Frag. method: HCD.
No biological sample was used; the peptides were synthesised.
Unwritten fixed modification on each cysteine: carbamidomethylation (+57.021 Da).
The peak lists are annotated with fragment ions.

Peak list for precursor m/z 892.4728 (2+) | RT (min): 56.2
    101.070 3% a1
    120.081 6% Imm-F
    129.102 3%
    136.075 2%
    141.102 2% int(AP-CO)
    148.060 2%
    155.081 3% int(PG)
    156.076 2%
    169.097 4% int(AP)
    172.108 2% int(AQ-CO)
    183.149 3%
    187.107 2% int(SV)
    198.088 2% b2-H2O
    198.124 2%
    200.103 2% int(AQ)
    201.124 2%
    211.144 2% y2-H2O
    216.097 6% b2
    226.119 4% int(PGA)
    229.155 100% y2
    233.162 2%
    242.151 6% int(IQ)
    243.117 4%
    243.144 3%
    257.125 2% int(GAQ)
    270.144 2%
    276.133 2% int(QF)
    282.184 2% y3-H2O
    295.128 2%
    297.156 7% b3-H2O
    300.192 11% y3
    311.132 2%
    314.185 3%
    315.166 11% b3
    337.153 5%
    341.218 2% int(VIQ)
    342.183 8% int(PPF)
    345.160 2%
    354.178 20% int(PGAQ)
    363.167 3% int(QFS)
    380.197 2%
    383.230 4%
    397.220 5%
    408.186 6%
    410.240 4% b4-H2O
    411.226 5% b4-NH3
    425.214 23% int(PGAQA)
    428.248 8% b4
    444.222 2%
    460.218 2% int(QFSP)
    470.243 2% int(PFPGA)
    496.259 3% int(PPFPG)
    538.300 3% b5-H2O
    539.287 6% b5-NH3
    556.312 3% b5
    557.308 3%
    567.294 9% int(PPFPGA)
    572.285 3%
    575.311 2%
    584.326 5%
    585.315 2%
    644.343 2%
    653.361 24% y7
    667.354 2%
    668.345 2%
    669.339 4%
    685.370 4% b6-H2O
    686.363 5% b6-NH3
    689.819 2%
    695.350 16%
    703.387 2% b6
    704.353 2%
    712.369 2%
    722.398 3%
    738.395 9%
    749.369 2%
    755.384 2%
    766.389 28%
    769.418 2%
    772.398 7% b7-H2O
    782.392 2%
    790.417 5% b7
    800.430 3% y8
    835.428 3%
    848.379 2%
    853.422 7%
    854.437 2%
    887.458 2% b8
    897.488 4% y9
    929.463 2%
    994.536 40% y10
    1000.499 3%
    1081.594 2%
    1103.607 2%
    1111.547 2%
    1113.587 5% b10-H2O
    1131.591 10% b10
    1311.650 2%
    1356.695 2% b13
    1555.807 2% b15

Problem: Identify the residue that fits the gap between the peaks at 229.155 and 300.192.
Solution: The observed gap, 71.037, agrees with the residue mass of alanine (A), 71.037.

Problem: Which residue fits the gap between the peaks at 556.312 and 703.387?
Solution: gap=147.075; residue=phenylalanine (F); residue mass=147.068

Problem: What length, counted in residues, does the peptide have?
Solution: The peptide is 17 residues long.

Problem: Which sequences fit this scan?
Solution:
* QSVIQFSPPFPGAQAPL, probability 98%

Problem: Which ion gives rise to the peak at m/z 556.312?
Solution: The ion at m/z 556.312 is b5, corresponding to the first 5 residues (QSVIQ), charge 1+.

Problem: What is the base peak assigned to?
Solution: The peak at m/z 229.155 is the ion y2, which here means the last 2 residues (PL), charge 1+.

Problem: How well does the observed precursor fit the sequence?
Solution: Theory gives m/z 892.4725; the error is then +0.3 ppm.